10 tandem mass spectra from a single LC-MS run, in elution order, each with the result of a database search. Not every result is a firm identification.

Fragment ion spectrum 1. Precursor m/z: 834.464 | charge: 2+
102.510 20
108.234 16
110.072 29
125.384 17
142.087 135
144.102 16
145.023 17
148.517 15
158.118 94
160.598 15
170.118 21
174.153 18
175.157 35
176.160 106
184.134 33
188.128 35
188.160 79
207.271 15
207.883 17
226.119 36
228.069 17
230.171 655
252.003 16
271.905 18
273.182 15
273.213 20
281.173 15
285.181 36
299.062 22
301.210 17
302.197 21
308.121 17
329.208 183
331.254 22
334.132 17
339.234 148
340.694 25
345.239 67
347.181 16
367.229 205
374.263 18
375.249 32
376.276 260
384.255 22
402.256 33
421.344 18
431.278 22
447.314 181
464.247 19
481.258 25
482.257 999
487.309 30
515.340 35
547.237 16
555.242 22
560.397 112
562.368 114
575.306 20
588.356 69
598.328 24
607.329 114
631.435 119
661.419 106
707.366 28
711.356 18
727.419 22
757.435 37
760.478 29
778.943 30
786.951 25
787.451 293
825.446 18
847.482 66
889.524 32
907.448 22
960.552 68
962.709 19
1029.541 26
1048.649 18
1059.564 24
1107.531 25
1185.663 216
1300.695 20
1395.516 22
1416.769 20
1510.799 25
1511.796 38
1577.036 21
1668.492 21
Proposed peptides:
1. (tmt)-HDPQAEEALAK(tmt) selected as M+1 [99%]
Mods: a TMT 6/10/11-plex tag on the N-terminus and a TMT 6/10/11-plex tag on K11
Chemical formula: C67[13C]8H121N17[15N]2O23
Cleavages seen: 9 of 10
Neutral mass: 1666.913 Da (M+1 peak)
Peaks accounted for: 110.072 = imm H, 226.119 = int(PQ), 230.171 = whole tag, 339.234 = a1, 367.229 = b1, 376.276 = y1, 447.314 = y2, 464.247 = b2-H2O, 482.257 = b2, 555.242 = int(PQAEE), 560.397 = y3, 631.435 = y4, 707.366 = b4, 760.478 = y5, 825.446 = precursor-NH3^2, 889.524 = y6, 907.448 = b6, 960.552 = y7, 1107.531 = b8, 1185.663 = y9, 1300.695 = y10

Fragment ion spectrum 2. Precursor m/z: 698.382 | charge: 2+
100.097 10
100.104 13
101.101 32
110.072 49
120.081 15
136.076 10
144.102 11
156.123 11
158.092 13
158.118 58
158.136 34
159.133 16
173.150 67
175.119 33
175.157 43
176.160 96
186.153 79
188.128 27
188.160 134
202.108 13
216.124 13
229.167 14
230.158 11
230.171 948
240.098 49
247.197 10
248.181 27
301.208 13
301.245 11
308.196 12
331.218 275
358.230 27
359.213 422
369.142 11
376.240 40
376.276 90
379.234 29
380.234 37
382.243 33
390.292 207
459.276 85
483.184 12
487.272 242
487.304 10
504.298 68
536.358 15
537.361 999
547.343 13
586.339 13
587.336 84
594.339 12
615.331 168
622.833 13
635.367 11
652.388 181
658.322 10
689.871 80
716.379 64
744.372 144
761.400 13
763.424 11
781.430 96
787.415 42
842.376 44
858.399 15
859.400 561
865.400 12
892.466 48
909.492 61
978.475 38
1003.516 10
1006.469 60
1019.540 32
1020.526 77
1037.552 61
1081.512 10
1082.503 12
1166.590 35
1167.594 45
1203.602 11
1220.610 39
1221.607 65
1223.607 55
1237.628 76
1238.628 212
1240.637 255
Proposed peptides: not identified
Neutral mass: 1394.749 Da

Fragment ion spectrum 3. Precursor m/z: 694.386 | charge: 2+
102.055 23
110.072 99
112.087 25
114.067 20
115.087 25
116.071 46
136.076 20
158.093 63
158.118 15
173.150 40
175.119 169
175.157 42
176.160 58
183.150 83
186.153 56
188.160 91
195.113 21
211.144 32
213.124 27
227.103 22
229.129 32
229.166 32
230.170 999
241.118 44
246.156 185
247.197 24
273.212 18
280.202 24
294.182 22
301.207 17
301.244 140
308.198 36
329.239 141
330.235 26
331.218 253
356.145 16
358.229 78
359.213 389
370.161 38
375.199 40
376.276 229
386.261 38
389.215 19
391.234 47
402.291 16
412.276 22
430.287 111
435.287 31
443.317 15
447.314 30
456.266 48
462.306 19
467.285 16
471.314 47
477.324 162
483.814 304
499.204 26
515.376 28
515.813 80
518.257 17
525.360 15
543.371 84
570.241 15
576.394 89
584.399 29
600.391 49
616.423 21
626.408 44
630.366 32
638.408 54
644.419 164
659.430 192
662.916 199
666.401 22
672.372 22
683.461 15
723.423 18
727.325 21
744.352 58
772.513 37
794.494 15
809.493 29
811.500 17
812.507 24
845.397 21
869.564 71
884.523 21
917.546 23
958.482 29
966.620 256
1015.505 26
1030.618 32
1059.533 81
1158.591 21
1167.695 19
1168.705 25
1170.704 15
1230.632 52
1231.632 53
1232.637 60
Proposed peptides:
1. (tmt)-VTLTPEE(me)EAR [45%]
2. (tmt)-VTLTPEEE(me)AR [25%]
3. (tmt)-VTLTPE(me)EEAR [20%]
Neutral mass: 1386.757 Da
Peaks accounted for (first sequence): 102.055 = imm E, 112.087 = imm R-NH3, 158.093 = y1-NH3, 175.119 = y1, 229.129 = y2-NH3, 230.170 = whole tag, 246.156 = y2, 301.244 = a1, 329.239 = b1, 370.161 = int(PEE(me)), 375.199 = y3, 402.291 = a2, 412.276 = b2-H2O, 430.287 = b2, 499.204 = int(PEE(me)E), 515.376 = a3, 518.257 = y4, 525.360 = b3-H2O, 543.371 = b3, 570.241 = int(PEE(me)EA), 616.423 = a4, 626.408 = b4-H2O, 644.419 = b4, 727.325 = y6-NH3, 744.352 = y6, 845.397 = y7, 958.482 = y8, 1059.533 = y9

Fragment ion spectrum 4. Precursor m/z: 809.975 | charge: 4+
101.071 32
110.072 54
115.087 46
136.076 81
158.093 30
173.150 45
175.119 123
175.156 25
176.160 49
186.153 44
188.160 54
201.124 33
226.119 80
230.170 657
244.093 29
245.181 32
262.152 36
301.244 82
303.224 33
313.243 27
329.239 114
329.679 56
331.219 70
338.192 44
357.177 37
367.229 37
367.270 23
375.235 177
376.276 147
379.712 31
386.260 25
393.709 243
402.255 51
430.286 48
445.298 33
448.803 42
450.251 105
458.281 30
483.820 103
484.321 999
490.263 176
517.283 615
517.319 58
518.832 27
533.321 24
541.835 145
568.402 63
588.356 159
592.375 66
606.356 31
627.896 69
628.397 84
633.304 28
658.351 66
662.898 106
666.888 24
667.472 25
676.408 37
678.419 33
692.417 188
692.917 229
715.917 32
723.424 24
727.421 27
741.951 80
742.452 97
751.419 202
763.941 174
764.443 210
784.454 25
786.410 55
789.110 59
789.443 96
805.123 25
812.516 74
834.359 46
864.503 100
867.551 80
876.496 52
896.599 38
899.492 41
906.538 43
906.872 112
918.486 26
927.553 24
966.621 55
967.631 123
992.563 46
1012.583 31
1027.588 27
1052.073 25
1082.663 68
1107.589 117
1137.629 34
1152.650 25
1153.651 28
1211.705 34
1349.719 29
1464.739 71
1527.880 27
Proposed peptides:
1. (tmt)-TADPIK(tmt)VAEVPQPPGK(tmt)ITVDDVTR selected as M+3 [98%]
Mods: a TMT 6/10/11-plex tag on the N-terminus, a TMT 6/10/11-plex tag on K6 and a TMT 6/10/11-plex tag on K16
Chemical formula: C136[13C]12H248N33[15N]3O43
Cleavages seen: 14 of 23
Neutral mass: 3235.871 Da (M+3 peak)
Peaks accounted for: 101.071 = imm Q, 158.093 = y1-NH3, 175.119 = y1, 230.170 = whole tag, 303.224 = a1, 331.219 = b1, 375.235 = y3, 402.255 = b2, 490.263 = y4, 517.283 = b3, 568.402 = int(PIK(tmt)), 592.375 = b7^2, 627.896 = b8^2, 628.397 = b8^2 13C, 666.888 = y10^2, 667.472 = int(PIK(tmt)V), 692.417 = b9^2, 692.917 = b9^2 13C, 727.421 = b5, 741.951 = b10^2, 742.452 = b10^2 13C, 763.941 = y12^2, 764.443 = y12^2 13C, 867.551 = int(PIK(tmt)VAE), 876.496 = y14^2, 906.538 = y21^3, 906.872 = y21^3 13C, 918.486 = y8

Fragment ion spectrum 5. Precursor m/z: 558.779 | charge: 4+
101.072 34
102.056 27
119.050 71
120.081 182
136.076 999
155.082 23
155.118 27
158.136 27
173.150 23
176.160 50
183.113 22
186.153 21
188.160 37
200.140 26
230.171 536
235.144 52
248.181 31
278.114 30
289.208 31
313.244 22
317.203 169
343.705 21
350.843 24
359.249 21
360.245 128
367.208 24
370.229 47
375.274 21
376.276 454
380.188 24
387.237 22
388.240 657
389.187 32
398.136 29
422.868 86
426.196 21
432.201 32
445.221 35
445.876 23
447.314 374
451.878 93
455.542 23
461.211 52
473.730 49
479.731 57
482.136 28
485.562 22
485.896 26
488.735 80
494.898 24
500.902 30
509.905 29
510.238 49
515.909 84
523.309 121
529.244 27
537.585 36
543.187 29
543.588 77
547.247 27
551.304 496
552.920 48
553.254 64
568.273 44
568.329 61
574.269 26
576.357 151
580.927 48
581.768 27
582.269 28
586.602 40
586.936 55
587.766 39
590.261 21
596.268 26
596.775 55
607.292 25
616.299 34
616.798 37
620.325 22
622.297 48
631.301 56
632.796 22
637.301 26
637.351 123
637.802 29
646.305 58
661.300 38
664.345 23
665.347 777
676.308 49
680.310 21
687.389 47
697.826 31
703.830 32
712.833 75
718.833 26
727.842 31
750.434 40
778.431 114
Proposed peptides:
1. (tmt)-SAYNIYVSESFQEAK(tmt) plus a calcium ion in place of two protons (+37.947 Da), site not determined [90%]
Neutral mass: 2231.087 Da
Peaks accounted for: 101.072 = imm Q, 102.056 = imm E, 120.081 = imm F, 136.076 = imm Y, 230.171 = whole tag, 278.114 = int(YN), 289.208 = a1, 317.203 = b1, 359.249 = y1-NH3, 360.245 = a2, 370.229 = b2-H2O, 376.276 = y1, 388.240 = b2, 445.221 = y5^2, 447.314 = y2, 479.731 = y6-H2O^2, 488.735 = y6^2, 523.309 = a3, 551.304 = b3, 553.254 = y7^2, 587.766 = y8-H2O^2, 596.775 = y8^2, 637.301 = y9-H2O^2, 637.351 = a4, 637.802 = y9-H2O^2 13C, 646.305 = y9^2, 665.347 = b4, 718.833 = y10-H2O^2, 727.842 = y10^2, 750.434 = a5, 778.431 = b5

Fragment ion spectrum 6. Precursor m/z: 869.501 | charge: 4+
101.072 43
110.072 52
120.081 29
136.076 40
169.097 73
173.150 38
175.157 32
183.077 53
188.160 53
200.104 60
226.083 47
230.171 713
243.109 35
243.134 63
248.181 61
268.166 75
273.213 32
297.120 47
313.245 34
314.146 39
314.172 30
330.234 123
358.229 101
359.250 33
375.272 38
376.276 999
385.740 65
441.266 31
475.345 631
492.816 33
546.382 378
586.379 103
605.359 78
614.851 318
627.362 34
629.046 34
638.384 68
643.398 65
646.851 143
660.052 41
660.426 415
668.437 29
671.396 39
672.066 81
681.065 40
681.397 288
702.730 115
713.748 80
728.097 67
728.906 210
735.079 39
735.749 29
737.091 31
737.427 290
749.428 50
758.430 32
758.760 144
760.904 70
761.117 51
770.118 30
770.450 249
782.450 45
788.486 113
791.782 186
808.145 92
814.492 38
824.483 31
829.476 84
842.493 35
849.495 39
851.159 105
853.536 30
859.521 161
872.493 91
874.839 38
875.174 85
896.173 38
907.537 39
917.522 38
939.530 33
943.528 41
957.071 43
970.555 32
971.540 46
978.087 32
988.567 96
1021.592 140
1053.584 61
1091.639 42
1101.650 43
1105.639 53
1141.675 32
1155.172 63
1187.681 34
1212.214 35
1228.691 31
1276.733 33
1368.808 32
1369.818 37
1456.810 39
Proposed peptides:
1. (tmt)-QM(ox)SVK(tmt)EDLDK(tmt)VEPAVIEAQNAVK(tmt) selected as M+1 [99%]
Mods: a TMT 6/10/11-plex tag on the N-terminus, oxidation on M2, a TMT 6/10/11-plex tag on K5, a TMT 6/10/11-plex tag on K10 and a TMT 6/10/11-plex tag on K23
Chemical formula: C141[13C]16H265N33[15N]4O47S
Cleavages seen: 16 of 22
Neutral mass: 3473.975 Da (M+1 peak)
Peaks accounted for: 101.072 = imm Q, 169.097 = int(PA), 200.104 = int(AQ), 230.171 = whole tag, 243.109 = int(QN), 243.134 = int(IE), 268.166 = int(PAV), 314.146 = int(AQN), 314.172 = int(IEA), 330.234 = a1, 358.229 = b1, 359.250 = y1-NH3, 376.276 = y1, 441.266 = b2-CH4SO, 475.345 = y2, 546.382 = y3, 586.379 = int(VK(tmt)E), 643.398 = y4-NH3, 646.851 = b7^2, 660.426 = y4, 702.730 = b12^3, 728.097 = y16^3, 735.079 = b13^3, 749.428 = y12^2, 758.760 = b14^3, 760.904 = b9^2, 788.486 = y5, 791.782 = b15^3, 829.476 = b16^3, 842.493 = y6-NH3, 859.521 = y6, 872.493 = b17^3, 896.173 = b18^3, 939.530 = b10^2, 970.555 = y7-H2O, 971.540 = y7-NH3, 988.567 = y7, 1053.584 = b12^2, 1091.639 = y16^2, 1101.650 = y8, 1228.691 = b7-CH4SO, 1368.808 = y11, 1369.818 = y11 13C, 1456.810 = b9-CH4SO

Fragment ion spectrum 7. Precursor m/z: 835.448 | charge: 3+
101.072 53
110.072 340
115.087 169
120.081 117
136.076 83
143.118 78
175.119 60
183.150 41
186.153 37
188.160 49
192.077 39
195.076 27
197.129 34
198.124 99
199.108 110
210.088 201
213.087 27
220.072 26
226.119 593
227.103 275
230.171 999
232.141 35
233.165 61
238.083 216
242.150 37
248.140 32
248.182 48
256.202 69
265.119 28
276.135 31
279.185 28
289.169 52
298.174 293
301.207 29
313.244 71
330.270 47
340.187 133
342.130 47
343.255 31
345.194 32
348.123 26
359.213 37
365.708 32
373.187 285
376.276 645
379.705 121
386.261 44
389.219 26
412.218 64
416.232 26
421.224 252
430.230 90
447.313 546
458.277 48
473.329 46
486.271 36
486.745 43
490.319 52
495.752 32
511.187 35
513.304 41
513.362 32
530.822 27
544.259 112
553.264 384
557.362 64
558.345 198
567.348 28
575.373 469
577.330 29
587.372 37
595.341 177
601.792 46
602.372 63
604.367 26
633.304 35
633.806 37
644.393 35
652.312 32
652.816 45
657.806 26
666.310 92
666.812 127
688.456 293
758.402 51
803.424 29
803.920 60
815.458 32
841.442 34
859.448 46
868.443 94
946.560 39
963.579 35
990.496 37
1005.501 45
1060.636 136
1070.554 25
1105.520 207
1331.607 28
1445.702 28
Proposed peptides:
1. (tmt)-HK(succ)YTMDPELPQFIQAK(tmt) [80%]
Neutral mass: 2503.322 Da
Peaks accounted for: 101.072 = imm Q, 110.072 = imm H, 120.081 = imm F, 136.076 = imm Y, 198.124 = int(PQ-CO), 199.108 = int(PE-CO), 213.087 = int(DP), 226.119 = int(PQ), 227.103 = int(PE), 230.171 = whole tag, 242.150 = int(IQ), 248.140 = int(QF-CO), 265.119 = int(YT), 276.135 = int(QF), 289.169 = b2-H2O^2, 298.174 = b2^2, 340.187 = int(PEL), 342.130 = int(DPE), 348.123 = int(TMD), 373.187 = int(PQF), 376.276 = y1, 379.705 = b3^2, 389.219 = int(QFI), 421.224 = b4-H2O^2, 430.230 = b4^2, 447.313 = y2, 486.271 = int(LPQF), 486.745 = b5-H2O^2, 495.752 = b5^2, 511.187 = int(YTMD), 530.822 = y7^2, 544.259 = b6-H2O^2, 553.264 = b6^2, 557.362 = y3-H2O, 558.345 = y3-NH3, 567.348 = a2, 575.373 = y3, 577.330 = b2-H2O, 595.341 = b2, 601.792 = b7^2, 666.310 = b8^2, 666.812 = b8^2 13C, 688.456 = y4, 758.402 = b3, 841.442 = b4-H2O, 859.448 = b4, 946.560 = y6-NH3, 963.579 = y6, 990.496 = b5, 1060.636 = y7, 1105.520 = b6, 1331.607 = b8

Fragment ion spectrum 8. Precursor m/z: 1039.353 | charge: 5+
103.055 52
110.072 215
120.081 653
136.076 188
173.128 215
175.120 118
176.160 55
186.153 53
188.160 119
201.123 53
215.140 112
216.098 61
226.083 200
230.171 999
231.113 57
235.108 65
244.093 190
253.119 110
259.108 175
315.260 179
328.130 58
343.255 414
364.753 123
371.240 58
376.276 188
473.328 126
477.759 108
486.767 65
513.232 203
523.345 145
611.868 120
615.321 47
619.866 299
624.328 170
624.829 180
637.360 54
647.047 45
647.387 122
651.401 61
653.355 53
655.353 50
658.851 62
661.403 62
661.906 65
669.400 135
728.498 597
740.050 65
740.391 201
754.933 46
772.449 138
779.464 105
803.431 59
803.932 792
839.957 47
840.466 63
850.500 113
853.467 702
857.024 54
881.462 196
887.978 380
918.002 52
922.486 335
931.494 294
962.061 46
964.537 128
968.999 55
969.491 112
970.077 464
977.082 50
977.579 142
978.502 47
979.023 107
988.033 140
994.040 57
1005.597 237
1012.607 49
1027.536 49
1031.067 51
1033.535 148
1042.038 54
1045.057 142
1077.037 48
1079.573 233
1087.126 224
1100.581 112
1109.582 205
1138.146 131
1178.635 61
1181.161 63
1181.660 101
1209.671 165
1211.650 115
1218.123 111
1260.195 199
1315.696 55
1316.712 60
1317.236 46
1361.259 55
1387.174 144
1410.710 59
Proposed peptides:
1. (tmt)-M(diox)FIIDK(tmt)VDGDVC(cam)SLNEFSITGSTYAPEGEVLK(tmt)NDK(tmt)PVR [40%]
Neutral mass: 5191.729 Da
Peaks accounted for: 120.081 = imm F, 136.076 = imm Y, 175.120 = y1, 230.171 = whole tag, 364.753 = y4^2, 371.240 = y3, 619.866 = b6^2, 647.047 = y13^3, 653.355 = b3, 669.400 = b7^2, 728.498 = y4, 803.932 = b10-H2O^2, 840.466 = y19^3, 853.467 = b11-H2O^2, 857.024 = y11^2, 881.462 = b5, 931.494 = y36^5, 970.077 = y13^2, 1005.597 = y14^2, 1033.535 = b14-H2O^2, 1087.126 = y15^2, 1181.161 = y17^2, 1181.660 = y17^2 13C, 1209.671 = y18^2, 1260.195 = y19^2

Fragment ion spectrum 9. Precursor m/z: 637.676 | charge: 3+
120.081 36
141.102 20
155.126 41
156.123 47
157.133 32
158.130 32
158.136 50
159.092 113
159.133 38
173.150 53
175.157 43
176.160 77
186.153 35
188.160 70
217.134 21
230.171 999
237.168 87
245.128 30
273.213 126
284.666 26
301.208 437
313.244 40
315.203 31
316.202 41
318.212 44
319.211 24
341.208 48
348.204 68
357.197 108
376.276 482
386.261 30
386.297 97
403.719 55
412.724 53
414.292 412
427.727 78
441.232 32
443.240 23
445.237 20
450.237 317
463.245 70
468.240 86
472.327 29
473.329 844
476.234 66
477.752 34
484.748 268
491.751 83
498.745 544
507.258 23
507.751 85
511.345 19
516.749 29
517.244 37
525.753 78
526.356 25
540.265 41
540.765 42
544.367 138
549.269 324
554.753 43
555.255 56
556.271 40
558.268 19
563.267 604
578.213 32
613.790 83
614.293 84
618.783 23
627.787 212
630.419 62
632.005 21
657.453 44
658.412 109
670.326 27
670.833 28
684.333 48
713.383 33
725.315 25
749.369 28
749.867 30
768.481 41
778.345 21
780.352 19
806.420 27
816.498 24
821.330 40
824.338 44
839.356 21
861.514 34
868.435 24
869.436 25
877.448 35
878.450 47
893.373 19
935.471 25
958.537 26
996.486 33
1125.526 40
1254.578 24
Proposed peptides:
1. (tmt)-ALPFWNEEIAPK(tmt) with a calcium ion in place of two protons (+37.947 Da); the site is not settled [90%]
Neutral mass: 1910.006 Da
Peaks accounted for: 120.081 = imm F, 159.092 = imm W, 230.171 = whole tag, 237.168 = y2^2, 273.213 = a1, 301.208 = b1, 376.276 = y1, 386.297 = a2, 414.292 = b2, 468.240 = y6-H2O^2, 473.329 = y2, 511.345 = b3, 525.753 = y7-NH3^2, 526.356 = y3-H2O, 544.367 = y3, 630.419 = a4, 632.005 = precursor-NH3^3, 657.453 = y4, 658.412 = b4, 749.369 = y10^2, 749.867 = y10^2 13C, 768.481 = y5-H2O, 935.471 = y6-H2O, 958.537 = b6, 1125.526 = b7, 1254.578 = b8

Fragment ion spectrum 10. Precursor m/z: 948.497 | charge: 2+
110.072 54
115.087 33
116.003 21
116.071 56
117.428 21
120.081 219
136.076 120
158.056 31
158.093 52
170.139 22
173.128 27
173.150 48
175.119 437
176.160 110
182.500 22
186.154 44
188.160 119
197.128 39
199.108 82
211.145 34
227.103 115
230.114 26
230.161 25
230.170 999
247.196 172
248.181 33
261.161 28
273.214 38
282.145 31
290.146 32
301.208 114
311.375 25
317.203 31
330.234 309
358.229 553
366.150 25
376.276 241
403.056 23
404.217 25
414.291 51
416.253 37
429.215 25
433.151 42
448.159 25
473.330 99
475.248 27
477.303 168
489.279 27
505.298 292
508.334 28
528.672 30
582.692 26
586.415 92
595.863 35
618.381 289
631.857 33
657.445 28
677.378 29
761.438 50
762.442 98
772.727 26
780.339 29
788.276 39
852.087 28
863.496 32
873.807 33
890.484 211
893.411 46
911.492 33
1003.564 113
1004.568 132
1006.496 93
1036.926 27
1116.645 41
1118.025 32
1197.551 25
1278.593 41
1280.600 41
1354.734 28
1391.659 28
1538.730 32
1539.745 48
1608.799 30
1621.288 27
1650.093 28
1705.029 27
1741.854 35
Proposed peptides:
1. (tmt)-QFLE(me)ELLTTQC(cam)DR [90%]
Mods: a TMT 6/10/11-plex tag on the N-terminus, methylation on E4 and carbamidomethylation on C11
Chemical formula: C79[13C]4H135N20[15N]O27S
Cleavages seen: 9 of 12
Neutral mass: 1894.979 Da
Peaks accounted for: 120.081 = imm F, 158.093 = y1-NH3, 175.119 = y1, 230.114 = int(TQ), 230.170 = whole tag, 261.161 = int(FL), 290.146 = y2, 330.234 = a1, 358.229 = b1, 404.217 = int(FLE(me)), 433.151 = y3-NH3, 477.303 = a2, 505.298 = b2, 618.381 = b3, 761.438 = b4, 780.339 = y6, 890.484 = b5, 893.411 = y7, 1003.564 = b6, 1004.568 = b6 13C, 1006.496 = y8, 1116.645 = b7, 1278.593 = y10, 1391.659 = y11, 1538.730 = y12, 1539.745 = y12 13C

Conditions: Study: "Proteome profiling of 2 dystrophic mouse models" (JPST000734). Derived from Mus musculus. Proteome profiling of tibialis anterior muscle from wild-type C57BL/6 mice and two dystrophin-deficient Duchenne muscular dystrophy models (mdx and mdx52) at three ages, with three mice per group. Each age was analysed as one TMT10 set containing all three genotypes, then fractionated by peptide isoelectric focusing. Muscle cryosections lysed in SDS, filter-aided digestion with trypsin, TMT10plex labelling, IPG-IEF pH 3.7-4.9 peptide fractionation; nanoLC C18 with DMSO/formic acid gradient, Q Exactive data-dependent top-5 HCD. Experimental condition: strain: C57BL/6 background; material: tibialis anterior muscle; health: mixed: healthy and Duchenne muscular dystrophy models; time: 16 weeks of age; multiplexed genotypes: wild type, mdx, mdx52 (3 mice each); fraction: IEF fraction 57. The peptides come from proteins digested with trypsin. These are HCD spectra acquired on Q Exactive.